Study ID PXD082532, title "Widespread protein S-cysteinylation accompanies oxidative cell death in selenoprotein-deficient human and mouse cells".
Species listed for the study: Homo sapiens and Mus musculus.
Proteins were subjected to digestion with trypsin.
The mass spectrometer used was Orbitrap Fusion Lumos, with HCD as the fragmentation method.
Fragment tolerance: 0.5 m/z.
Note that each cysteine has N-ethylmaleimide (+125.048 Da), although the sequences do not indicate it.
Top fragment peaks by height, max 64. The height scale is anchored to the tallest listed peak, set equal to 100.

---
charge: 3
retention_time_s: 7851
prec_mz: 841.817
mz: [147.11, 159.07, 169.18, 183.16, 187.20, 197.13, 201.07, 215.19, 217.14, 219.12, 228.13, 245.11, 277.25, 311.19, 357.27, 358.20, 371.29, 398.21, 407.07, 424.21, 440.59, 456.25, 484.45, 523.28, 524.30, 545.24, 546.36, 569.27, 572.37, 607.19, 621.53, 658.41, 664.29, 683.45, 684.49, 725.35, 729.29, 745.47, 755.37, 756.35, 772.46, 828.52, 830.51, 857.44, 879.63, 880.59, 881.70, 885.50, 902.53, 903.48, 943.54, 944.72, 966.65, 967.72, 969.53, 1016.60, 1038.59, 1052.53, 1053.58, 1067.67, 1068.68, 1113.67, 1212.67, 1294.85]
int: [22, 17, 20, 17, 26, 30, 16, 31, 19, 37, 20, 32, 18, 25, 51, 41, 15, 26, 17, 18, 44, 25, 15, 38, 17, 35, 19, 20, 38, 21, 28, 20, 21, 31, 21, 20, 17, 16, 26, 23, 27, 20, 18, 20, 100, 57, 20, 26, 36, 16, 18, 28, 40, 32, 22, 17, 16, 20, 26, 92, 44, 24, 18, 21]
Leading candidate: ITPFLPNWFINITSPVINVPLK [very strong, 99%]
PTMs: none
Elemental formula: C124H191N27O29
Calculated monoisotopic mass: 2522.4301 Da
Explained intensity: 41%
Bonds covered: 11 of 21
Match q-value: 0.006
Observed mass: 2522.429 Da
Order not shown by the fragments: I1-T2, P3-L5, P6-W8, F9-I10, N11-I12, P15-V16, I17-N18, P20-L21
Annotated peaks: [(147.11, "y1"), (159.07, "imm(W)"), (187.20, "a2"), (197.13, "b2-H2O"), (215.19, "b2"), (357.27, "y3"), (440.59, "y8 2+"), (456.25, "y4"), (572.37, "b5"), (683.45, "y6"), (879.63, "y8"), (880.59, "y8 13C"), (966.65, "y9"), (969.53, "b8"), (1067.67, "y10"), (1068.68, "y10 13C"), (1212.67, "b10-NH3"), (1294.85, "y12")]